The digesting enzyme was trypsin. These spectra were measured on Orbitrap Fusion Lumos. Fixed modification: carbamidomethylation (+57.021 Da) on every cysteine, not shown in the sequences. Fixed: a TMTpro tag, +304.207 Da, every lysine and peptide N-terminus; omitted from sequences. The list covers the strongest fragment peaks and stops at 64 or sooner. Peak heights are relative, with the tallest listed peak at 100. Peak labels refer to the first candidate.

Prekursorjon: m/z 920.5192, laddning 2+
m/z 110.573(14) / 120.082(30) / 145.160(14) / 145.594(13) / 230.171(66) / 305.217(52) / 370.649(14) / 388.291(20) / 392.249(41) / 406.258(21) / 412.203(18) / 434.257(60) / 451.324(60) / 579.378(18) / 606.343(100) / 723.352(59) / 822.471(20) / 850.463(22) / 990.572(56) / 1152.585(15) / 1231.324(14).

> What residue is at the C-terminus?
Lysine, K.

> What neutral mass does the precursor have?
1839.024 Da, i.e. (m/z − 1.00728) × 2.

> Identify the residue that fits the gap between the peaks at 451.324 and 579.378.
Peak-to-peak difference 128.054; matches glutamine (Q), residue mass 128.059.

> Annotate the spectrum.
ion	m/z
y1 +K	451.324
y2 +Q	579.378
y5 +PWQ	990.572
b1 +S	392.249
b3 +VD	606.343
b5 +PF	850.463
a5	822.471
immonium F	120.082
tag ion	305.217

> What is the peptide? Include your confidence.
{"SVDPFPWQQK": "99%"}

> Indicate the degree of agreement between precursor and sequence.
Calculated m/z: 920.5161; error: +3.4 ppm.

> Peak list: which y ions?
y1, y2 and y5.

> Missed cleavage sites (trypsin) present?
None.